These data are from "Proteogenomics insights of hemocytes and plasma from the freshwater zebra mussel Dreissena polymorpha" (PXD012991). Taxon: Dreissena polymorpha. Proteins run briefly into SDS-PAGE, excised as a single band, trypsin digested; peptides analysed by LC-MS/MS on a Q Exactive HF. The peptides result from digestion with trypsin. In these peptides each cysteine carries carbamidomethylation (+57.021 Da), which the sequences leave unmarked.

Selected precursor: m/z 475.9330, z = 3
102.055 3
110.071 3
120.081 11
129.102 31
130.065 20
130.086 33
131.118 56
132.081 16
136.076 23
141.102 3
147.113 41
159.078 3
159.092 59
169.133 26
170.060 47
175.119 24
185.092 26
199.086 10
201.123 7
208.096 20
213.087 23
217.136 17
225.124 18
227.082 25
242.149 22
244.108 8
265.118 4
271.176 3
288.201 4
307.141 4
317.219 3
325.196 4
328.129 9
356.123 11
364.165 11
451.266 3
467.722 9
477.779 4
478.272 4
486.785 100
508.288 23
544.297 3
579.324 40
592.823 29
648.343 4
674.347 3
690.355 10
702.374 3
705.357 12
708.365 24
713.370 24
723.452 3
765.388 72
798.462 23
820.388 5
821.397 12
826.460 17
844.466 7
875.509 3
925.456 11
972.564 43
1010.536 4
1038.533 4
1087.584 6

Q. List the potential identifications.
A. LQPDPARFPSGIK 0.99

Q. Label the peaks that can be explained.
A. 120.08 -> immonium F; 129.10 -> y1-18; 130.09 -> y1-17; 147.11 -> y1; 225.12 -> b2-17; 242.15 -> b2; 317.22 -> y3; 325.20 -> int. PAR; 477.78 -> y9-18^2+; 478.27 -> y9-17^2+; 486.79 -> y9^2+; 544.30 -> y10^2+; 592.82 -> y11^2+; 648.34 -> y12-17^2+; 875.51 -> y8; 972.56 -> y9; 1087.58 -> y10

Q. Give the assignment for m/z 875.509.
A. The identity of the m/z 875.509 peak is y8: the last 8 residues (ARFPSGIK), charge 1+.